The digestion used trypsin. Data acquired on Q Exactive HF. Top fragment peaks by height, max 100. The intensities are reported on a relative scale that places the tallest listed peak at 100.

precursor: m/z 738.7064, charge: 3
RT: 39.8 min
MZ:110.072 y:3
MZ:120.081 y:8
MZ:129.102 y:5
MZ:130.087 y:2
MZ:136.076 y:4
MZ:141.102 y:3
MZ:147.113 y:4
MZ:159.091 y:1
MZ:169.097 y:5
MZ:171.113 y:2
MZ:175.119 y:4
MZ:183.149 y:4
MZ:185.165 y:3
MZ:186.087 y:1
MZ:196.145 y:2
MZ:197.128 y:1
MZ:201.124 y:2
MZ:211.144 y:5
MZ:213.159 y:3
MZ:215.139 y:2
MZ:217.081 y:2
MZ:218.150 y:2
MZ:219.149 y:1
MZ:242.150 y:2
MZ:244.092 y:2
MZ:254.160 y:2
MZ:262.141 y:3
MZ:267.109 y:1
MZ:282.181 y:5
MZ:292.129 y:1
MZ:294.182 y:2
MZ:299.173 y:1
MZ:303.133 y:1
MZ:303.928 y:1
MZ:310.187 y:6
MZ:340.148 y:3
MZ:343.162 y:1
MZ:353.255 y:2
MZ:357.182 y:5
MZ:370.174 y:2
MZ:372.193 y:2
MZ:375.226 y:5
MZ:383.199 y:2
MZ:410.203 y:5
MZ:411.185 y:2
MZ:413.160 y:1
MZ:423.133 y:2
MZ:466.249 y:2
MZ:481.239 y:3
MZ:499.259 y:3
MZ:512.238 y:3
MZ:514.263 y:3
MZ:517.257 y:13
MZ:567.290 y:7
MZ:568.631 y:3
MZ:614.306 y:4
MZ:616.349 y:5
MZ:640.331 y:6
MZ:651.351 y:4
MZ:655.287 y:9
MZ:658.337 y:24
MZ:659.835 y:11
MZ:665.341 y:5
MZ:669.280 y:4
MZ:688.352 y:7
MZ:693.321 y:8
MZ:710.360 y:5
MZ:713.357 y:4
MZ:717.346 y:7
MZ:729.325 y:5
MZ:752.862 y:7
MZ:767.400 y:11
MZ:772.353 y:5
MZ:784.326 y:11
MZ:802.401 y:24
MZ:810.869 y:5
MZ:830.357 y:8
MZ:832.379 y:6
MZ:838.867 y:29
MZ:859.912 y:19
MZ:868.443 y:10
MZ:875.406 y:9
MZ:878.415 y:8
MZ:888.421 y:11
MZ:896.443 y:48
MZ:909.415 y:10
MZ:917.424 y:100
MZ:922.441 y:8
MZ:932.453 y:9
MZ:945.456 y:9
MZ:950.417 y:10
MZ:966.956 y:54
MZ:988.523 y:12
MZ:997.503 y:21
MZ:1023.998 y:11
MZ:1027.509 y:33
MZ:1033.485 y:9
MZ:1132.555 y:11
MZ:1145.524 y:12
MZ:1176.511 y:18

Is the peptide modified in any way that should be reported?
Yes, the peptide bears deamidation on N5.

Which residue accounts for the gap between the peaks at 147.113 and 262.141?
Here the gap is 115.028, a match for aspartate (D) with its residue mass of 115.027.

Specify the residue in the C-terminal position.
Lysine (K)

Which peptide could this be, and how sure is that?
APLVN(deam)DVADVEREFPGELDK (prob. 0.99)

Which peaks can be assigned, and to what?
m/z 120.081: imm(F)
m/z 129.102: y1-H2O
m/z 130.087: y1-NH3
m/z 141.102: a2
m/z 147.113: y1
m/z 169.097: b2
m/z 171.113: internal-VA
m/z 183.149: internal-PL-CO
m/z 185.165: internal-LV-CO
m/z 211.144: internal-PL
m/z 213.159: internal-LV
m/z 262.141: y2
m/z 282.181: b3
m/z 375.226: y3
m/z 512.238: internal-PGELD
m/z 514.263: internal-VERE
m/z 640.331: y6-H2O
m/z 658.337: y6
m/z 659.835: y11++
m/z 710.360: b7
m/z 717.346: y12++
m/z 752.862: y13++
m/z 802.401: y14++
m/z 859.912: y15++
m/z 868.443: a9
m/z 878.415: b9-H2O
m/z 896.443: b9
m/z 917.424: y16++
m/z 966.956: y17++

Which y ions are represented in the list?
y1, y2, y3, y6, y11, y12, y13, y14, y15, y16 and y17.

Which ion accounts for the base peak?
m/z 917.424 is assigned as y16++, that is, the last 16 residues (NDVADVEREFPGELDK), charge 2+.

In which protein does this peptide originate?
inorganic diphosphatase (PPAR00522_LOCUS8667, A0A7S0YIG5, Polytomella parva), residues 203 to 222.

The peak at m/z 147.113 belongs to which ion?
m/z 147.113, ion y1, the last residue (K), charge 1+.